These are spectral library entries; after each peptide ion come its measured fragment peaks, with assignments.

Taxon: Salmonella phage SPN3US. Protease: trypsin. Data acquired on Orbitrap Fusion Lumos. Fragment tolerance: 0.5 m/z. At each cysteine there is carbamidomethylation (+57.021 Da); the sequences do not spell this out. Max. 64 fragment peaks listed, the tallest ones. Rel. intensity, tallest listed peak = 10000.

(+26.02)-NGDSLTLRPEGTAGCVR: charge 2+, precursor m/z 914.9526
m/z 110.09 intensiteit 3472
m/z 129.10 intensiteit 5107
m/z 130.07 intensiteit 1993
m/z 147.12 intensiteit 3049
m/z 158.03 intensiteit 2056 y1-NH3
m/z 169.09 intensiteit 1873
m/z 175.22 intensiteit 8472 y1
m/z 198.12 intensiteit 1704 b2
m/z 201.20 intensiteit 2181
m/z 211.29 intensiteit 1866
m/z 218.20 intensiteit 2020
m/z 228.22 intensiteit 3650
m/z 229.23 intensiteit 2954
m/z 235.22 intensiteit 1710
m/z 240.13 intensiteit 1934
m/z 241.14 intensiteit 2228
m/z 257.21 intensiteit 4602
m/z 258.19 intensiteit 2029
m/z 272.07 intensiteit 1760
m/z 278.99 intensiteit 1823
m/z 300.13 intensiteit 2450
m/z 313.13 intensiteit 3857 b3
m/z 327.40 intensiteit 2075
m/z 328.15 intensiteit 2247
m/z 341.20 intensiteit 2372
m/z 353.19 intensiteit 1853
m/z 356.17 intensiteit 3525
m/z 357.25 intensiteit 2317
m/z 359.15 intensiteit 1770
m/z 372.16 intensiteit 1769 a4
m/z 381.26 intensiteit 2085
m/z 382.09 intensiteit 1957
m/z 385.25 intensiteit 1815
m/z 400.06 intensiteit 4563 b4
m/z 413.18 intensiteit 2126
m/z 424.17 intensiteit 2043
m/z 456.25 intensiteit 1781
m/z 459.25 intensiteit 2542
m/z 470.24 intensiteit 1970
m/z 495.59 intensiteit 2148
m/z 562.27 intensiteit 2219 y5
m/z 570.29 intensiteit 2098
m/z 584.26 intensiteit 4351
m/z 587.32 intensiteit 3130
m/z 596.22 intensiteit 2703 b6-H2O
m/z 683.23 intensiteit 2013
m/z 697.33 intensiteit 2534
m/z 720.35 intensiteit 5098 y7
m/z 758.91 intensiteit 10000 y14²⁺
m/z 799.51 intensiteit 1989
m/z 802.32 intensiteit 1914
m/z 844.86 intensiteit 3149 y16²⁺
m/z 883.37 intensiteit 3718 b8
m/z 884.17 intensiteit 2079 b8 iso1
m/z 892.89 intensiteit 7202
m/z 893.79 intensiteit 2284
m/z 896.63 intensiteit 5439
m/z 897.58 intensiteit 3293
m/z 898.41 intensiteit 1970
m/z 906.04 intensiteit 6455 prec-H2O²⁺
m/z 946.40 intensiteit 9180 y9
m/z 947.45 intensiteit 2737 y9 iso1
m/z 1187.61 intensiteit 2917
m/z 1188.53 intensiteit 2249
Conf.: 90%

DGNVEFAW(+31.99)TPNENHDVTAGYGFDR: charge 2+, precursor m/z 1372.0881
m/z 175.07 intensiteit 8838 y1
m/z 269.08 intensiteit 1045 b3-H2O
m/z 287.16 intensiteit 9019 b3
m/z 288.15 intensiteit 1659
m/z 290.12 intensiteit 1560 y2
m/z 326.21 intensiteit 1028
m/z 341.22 intensiteit 3657
m/z 358.19 intensiteit 3118 a4
m/z 383.07 intensiteit 1335
m/z 386.16 intensiteit 5596 b4
m/z 387.18 intensiteit 1541 b4 iso1
m/z 389.07 intensiteit 2107
m/z 437.15 intensiteit 2122 y3
m/z 452.19 intensiteit 1248
m/z 470.26 intensiteit 2085
m/z 479.89 intensiteit 1382
m/z 487.15 intensiteit 1266 a5
m/z 488.24 intensiteit 1138
m/z 494.24 intensiteit 4832 y4
m/z 495.19 intensiteit 1272 y4 iso1
m/z 498.31 intensiteit 3340
m/z 515.16 intensiteit 2527 b5
m/z 520.18 intensiteit 1122
m/z 538.30 intensiteit 1433
m/z 539.16 intensiteit 1031
m/z 570.69 intensiteit 1172
m/z 601.14 intensiteit 1185
m/z 617.29 intensiteit 1470
m/z 618.37 intensiteit 1533
m/z 644.26 intensiteit 1479 b6-H2O
m/z 645.27 intensiteit 2167 b6-NH3
m/z 657.30 intensiteit 3101 y5
m/z 662.27 intensiteit 2255 b6
m/z 663.26 intensiteit 1141 b6 iso1
m/z 667.33 intensiteit 1157 y12-H2O²⁺
m/z 707.26 intensiteit 1389
m/z 713.71 intensiteit 1373
m/z 714.35 intensiteit 6665 y6
m/z 715.21 intensiteit 5234
m/z 716.25 intensiteit 1584
m/z 733.34 intensiteit 1620 b7
m/z 734.42 intensiteit 1277
m/z 785.31 intensiteit 7153 y7
m/z 786.32 intensiteit 2622 y7 iso1
m/z 838.21 intensiteit 1582
m/z 846.82 intensiteit 4822 y15²⁺
m/z 886.36 intensiteit 10000 y8
m/z 887.33 intensiteit 3455 y8 iso1
m/z 888.37 intensiteit 2054
m/z 897.34 intensiteit 2367 y16²⁺
m/z 951.35 intensiteit 1082 b8
m/z 985.42 intensiteit 6597 y9
m/z 986.36 intensiteit 3428 y9 iso1
m/z 989.34 intensiteit 1255
m/z 997.66 intensiteit 1305
m/z 1041.92 intensiteit 2101 y18²⁺
m/z 1052.29 intensiteit 1074 b9
m/z 1100.31 intensiteit 3130 y10
m/z 1101.48 intensiteit 2378 y10 iso1
m/z 1115.35 intensiteit 1969
m/z 1237.37 intensiteit 1306
m/z 1238.42 intensiteit 1339
m/z 1691.60 intensiteit 1375 y15
m/z 1692.62 intensiteit 1194 y15 iso1
Conf.: 90%